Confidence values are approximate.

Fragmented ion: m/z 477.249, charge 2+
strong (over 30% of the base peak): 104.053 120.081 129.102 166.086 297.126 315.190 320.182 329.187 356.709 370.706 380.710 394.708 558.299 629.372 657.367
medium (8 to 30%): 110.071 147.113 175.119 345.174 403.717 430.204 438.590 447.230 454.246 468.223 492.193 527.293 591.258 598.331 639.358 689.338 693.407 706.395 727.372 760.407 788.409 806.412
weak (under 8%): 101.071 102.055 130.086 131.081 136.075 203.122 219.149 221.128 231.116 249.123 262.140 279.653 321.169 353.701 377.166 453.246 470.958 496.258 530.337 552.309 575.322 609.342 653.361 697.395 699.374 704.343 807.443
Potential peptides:
1. SARDKVMF (confidence 0.98)
Calculated monoisotopic mass: 952.4800 Da | Matched intensity: 49% | Observed mass: 952.483 Da
Annotated peaks:
104.053 imm M
120.081 imm F
131.081 a2
166.086 y1
203.122 int VM-CO
231.116 int VM
279.653 b5 2+
297.126 y2
320.182 b6-H2O 2+
329.187 b6 2+
394.708 b7 2+
430.204 b4
558.299 b5
629.372 a6
639.358 b6-H2O
657.367 b6
788.409 b7
Likely interfering peptide: GRVVDAEIVDDDK (3+), giving y1 147.113, y2 262.140, y3 377.166, y4 492.193, b5 527.293, y5 591.258, b6 598.331, y6 704.343, b7 727.372

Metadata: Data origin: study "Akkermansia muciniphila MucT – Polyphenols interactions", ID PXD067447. Species of origin: Akkermansia muciniphila ATCC BAA-835. Recorded for this sample: strain: MucT (ATCC BAA-835); material: cells; medium: basal medium; treatment: vehicle control; time: 21 h. Protease used: trypsin. Which instrument and fragmentation? Orbitrap Exploris 480 and HCD.